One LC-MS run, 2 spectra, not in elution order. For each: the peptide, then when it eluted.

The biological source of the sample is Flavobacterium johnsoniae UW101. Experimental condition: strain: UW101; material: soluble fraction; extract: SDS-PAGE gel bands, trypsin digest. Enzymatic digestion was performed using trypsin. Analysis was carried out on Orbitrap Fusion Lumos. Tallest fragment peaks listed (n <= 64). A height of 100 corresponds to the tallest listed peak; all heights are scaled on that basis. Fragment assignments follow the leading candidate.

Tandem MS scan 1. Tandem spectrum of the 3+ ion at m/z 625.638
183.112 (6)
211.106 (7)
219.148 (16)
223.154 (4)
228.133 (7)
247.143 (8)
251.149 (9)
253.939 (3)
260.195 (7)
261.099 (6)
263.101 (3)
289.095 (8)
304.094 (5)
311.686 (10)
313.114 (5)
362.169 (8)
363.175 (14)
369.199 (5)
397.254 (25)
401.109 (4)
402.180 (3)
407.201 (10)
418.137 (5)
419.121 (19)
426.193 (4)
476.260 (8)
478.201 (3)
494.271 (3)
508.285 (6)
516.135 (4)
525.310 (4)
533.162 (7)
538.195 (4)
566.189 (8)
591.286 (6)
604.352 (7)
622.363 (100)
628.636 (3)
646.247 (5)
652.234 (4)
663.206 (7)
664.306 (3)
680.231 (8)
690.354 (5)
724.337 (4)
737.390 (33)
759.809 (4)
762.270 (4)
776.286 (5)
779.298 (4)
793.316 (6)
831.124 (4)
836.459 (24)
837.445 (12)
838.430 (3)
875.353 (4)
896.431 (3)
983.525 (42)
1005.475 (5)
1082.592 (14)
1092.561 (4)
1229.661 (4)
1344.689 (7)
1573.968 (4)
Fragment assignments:
260.195 y2 +LK
397.254 y3 +H
525.310 y4 +Q
622.363 y5 +P
311.686 y5++
737.390 y6 +D
369.199 y6++
836.459 y7 +V
983.525 y8 +F
1082.592 y9 +V
1229.661 y10 +F
1344.689 y11 +D
228.133 b2 +IN
402.180 b3 +C[+71.0371]
646.247 b5 +ED
793.316 b6 +F
508.285 y4-NH3
211.106 b2-NH3
776.286 b6-NH3
875.353 b7-NH3
219.148 internal FV-CO
223.154 internal HL-CO
247.143 internal FV
251.149 internal HL
261.099 internal NC[+71.0371]-CO
263.101 internal DF
289.095 internal NC[+71.0371]
304.094 internal C[+71.0371]E
362.169 internal DFV
363.175 internal PQH
401.109 internal C[+71.0371]ED-H2O
418.137 internal NC[+71.0371]E
419.121 internal C[+71.0371]ED
476.260 internal PQHL
478.201 internal DPQH
533.162 internal NC[+71.0371]ED
566.189 internal C[+71.0371]EDF
Top hit: INC[+71.0371]EDFVFVDPQHLK
Confidence: 90%
Eluted at 36.4 min

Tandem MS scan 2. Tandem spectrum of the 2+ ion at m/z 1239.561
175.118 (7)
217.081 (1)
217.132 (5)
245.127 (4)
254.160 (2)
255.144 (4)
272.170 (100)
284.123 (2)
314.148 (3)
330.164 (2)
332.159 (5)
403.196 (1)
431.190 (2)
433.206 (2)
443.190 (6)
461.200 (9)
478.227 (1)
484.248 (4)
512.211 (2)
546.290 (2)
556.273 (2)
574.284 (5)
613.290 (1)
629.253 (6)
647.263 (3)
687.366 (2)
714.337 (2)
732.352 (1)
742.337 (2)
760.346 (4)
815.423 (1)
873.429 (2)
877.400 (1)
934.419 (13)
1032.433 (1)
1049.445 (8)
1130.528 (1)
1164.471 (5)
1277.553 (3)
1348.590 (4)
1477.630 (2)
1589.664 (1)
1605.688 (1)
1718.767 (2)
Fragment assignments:
175.118 y1 +R
272.170 y2 +P
484.248 y4 +PD
613.290 y5 +E
714.337 y6 +T
877.400 y7 +Y
934.419 y8 +G
1049.445 y9 +N[+0.9840]
1164.471 y10 +D
1277.553 y11 +I
1348.590 y12 +A
1477.630 y13 +E
1605.688 y14 +Q
1718.767 y15 +L
284.123 b3 +DAP
431.190 b4 +F
647.263 b6 +SE
760.346 b7 +I
873.429 b8 +L
1130.528 b10 +QE
254.160 y2-H2O
255.144 y2-NH3
629.253 b6-H2O
742.337 b7-H2O
403.196 a4
732.352 a7
217.081 internal SE
217.132 internal PF-CO
245.127 internal PF
314.148 internal PFS-H2O
330.164 internal SEI
332.159 internal PFS
461.200 internal PFSE
574.284 internal PFSEI
687.366 internal PFSEIL
Top hit: DAPFSEILQEAIDN[+0.9840]GYTEPDPR
Confidence: 99%
Eluted at 49.5 min